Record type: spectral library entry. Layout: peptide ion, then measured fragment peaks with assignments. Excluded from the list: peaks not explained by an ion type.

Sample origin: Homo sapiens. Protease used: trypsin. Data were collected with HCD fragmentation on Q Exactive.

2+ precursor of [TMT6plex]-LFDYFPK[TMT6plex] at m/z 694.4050
120.08  5 F immonium,
136.08  5 Y immonium,
230.17  90 intact tag,
263.10  3 int FD,
315.26  24 a1,
343.25  30 b1,
376.28  19 y1,
426.17  4 int FDY,
462.33  4 a2,
473.33  100 y2,
490.32  17 b2,
602.39  3 y3-H2O,
605.35  80 b3,
620.40  14 y3,
740.42  8 a4,
768.41  30 b4,
783.46  18 y4,
887.49  14 a5,
898.49  6 y5,
915.48  21 b5,
1045.55  10 y6
Confidence: secure

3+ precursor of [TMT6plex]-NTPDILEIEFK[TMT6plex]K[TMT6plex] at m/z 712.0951
120.08  8 F immonium,
213.09  18 int PD,
230.17  100 intact tag,
243.13  6 int LE,
314.13  5 int TPD,
316.22  13 a1,
326.17  14 int PDI,
344.21  52 b1,
367.27  5 y2++,
376.28  38 y1,
417.27  32 a2,
440.80  22 y3++,
445.26  42 b2,
505.33  14 y4++,
561.87  21 y5++,
568.30  6 int PDILE,
626.39  7 y6++,
657.34  72 b4,
682.93  10 y7++,
706.09  8 prec-H2O+++,
733.53  11 y2,
739.47  20 y8++,
770.43  35 b5,
845.51  24 y10++,
880.01  5 b11++,
880.60  17 y3,
883.51  16 b6,
896.04  6 y11++,
1009.65  25 y4,
1012.55  25 b7,
1122.73  15 y5,
1125.63  5 b8,
1251.77  15 y6,
1254.68  8 b9,
1364.85  13 y7
Confidence: secure

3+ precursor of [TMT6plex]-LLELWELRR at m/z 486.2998
157.11  4 y1-H2O,
158.09  8 y1-NH3,
159.09  68 W immonium,
175.12  67 y1,
215.14  8 int LE-CO,
222.66  23 y3++,
230.17  32 intact tag,
243.13  8 int LE,
270.19  4 int LR,
272.17  5 int LW-CO,
300.17  4 int LW,
314.19  5 y2-NH3,
315.26  17 a1,
316.13  4 int WE,
331.22  4 y2,
343.25  48 b1,
356.22  4 int LEL,
380.22  7 y5++,
399.23  5 int ELR,
427.28  16 y3-NH3,
428.34  6 a2,
429.21  4 int ELW,
436.76  16 y6++,
444.30  6 y3,
456.34  52 b2,
556.32  27 y4-NH3,
557.39  17 a3,
557.82  9 y8++,
573.35  8 y4,
585.38  100 b3,
670.47  7 a4,
698.46  27 b4,
742.40  25 y5-NH3,
759.43  6 y5,
855.48  6 y6-NH3,
884.54  6 b5,
984.53  5 y7-NH3,
1013.58  4 b6,
1097.61  5 y8-NH3
Confidence: secure

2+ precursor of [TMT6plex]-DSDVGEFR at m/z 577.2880
120.08  34 F immonium,
157.11  4 y1-H2O,
158.09  26 y1-NH3,
175.12  65 y1,
230.17  72 intact tag,
305.16  19 y2-NH3,
322.19  78 y2,
345.20  33 b1,
404.23  4 a2,
432.23  14 b2,
491.22  3 y4-NH3,
508.25  4 y4,
547.26  100 b3,
589.31  11 y5-H2O,
607.32  67 y5,
646.32  15 b4,
703.35  43 b5,
722.35  3 y6,
804.39  30 a6,
809.38  34 y7,
832.39  42 b6
Confidence: secure

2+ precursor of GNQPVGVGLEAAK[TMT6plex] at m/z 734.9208
143.12  3 int GL-CO,
155.05  5 b2-NH3,
169.13  34 int PV-CO,
171.11  4 int GL,
172.07  22 b2,
197.13  17 int PV,
214.12  4 int GVG,
226.12  4 int QP,
230.17  60 intact tag,
254.15  37 int PVG,
283.10  15 b3-NH3,
300.13  18 b3,
353.22  11 int PVGV,
376.28  46 y1,
380.16  3 b4-NH3,
397.18  3 b4,
410.24  4 int PVGVG,
447.31  51 y2,
518.35  57 y3,
553.27  3 b6,
629.38  8 y4-H2O,
640.38  3 y11-H2O++,
640.88  4 y11-NH3++,
647.39  51 y4,
760.48  20 y5,
817.50  100 y6,
916.57  14 y7,
973.59  38 y8,
1072.65  9 y9,
1169.71  15 y10
Confidence: secure

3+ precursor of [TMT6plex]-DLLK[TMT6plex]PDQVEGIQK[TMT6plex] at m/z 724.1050
213.09  4 int PD,
230.17  100 intact tag,
345.20  24 b1,
376.28  44 y1,
430.29  4 a2,
458.28  13 b2,
464.82  26 b4++,
487.31  4 y2-NH3,
504.33  14 y2,
570.35  3 int K[TMT6plex]PD,
570.86  67 b6++,
617.42  3 y3,
634.88  11 b7++,
674.44  16 y4,
684.42  4 b8++,
748.94  9 b9++,
777.45  13 b10++,
803.48  11 y5,
857.02  3 y11++,
898.01  3 b12++,
902.55  4 y6,
1013.59  4 y7-NH3,
1030.61  11 y7,
1242.69  17 y9
Confidence: secure